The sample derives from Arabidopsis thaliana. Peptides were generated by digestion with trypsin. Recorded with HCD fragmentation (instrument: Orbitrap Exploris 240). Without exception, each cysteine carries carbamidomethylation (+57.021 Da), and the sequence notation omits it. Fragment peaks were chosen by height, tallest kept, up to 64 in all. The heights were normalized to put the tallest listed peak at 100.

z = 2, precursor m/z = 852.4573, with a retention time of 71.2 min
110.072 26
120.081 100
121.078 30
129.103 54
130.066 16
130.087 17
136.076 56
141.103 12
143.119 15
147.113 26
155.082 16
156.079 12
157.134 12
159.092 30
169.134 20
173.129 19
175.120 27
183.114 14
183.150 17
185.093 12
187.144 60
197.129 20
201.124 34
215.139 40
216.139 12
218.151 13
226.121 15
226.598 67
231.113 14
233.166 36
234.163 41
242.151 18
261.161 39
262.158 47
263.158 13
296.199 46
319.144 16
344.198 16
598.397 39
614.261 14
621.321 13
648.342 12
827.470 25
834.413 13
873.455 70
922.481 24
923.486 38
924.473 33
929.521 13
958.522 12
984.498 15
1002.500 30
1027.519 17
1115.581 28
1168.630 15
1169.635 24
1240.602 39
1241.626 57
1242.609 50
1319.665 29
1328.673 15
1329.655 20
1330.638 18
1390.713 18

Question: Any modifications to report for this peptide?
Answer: None.

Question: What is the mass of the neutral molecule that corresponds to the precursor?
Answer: From (m/z − 1.00728) × 2 we get 1702.900 Da.

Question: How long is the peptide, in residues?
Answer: Peptide length = 15 residues.

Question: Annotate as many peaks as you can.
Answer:
- y1 +K, 147.113
- y5, 648.342
- y7 +PQ, 873.455
- y8 +E, 1002.500
- y9 +L, 1115.581
- y11 +GF, 1319.665
- y12 +A, 1390.713
- b2 +VT, 201.124
- y1-18, 129.103
- y1-17, 130.087
- b2-18, 183.114
- b3-18, 296.199
- a2, 173.129
- internal-LAG, 242.151
- internal-PQCLD, 614.261
- immonium F, 120.081

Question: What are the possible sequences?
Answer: VTLAGFLEPQCLDLK
Chance of being right: 0.99
Also possible: n/a

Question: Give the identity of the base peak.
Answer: m/z 120.081 is immonium F: the immonium ion of phenylalanine.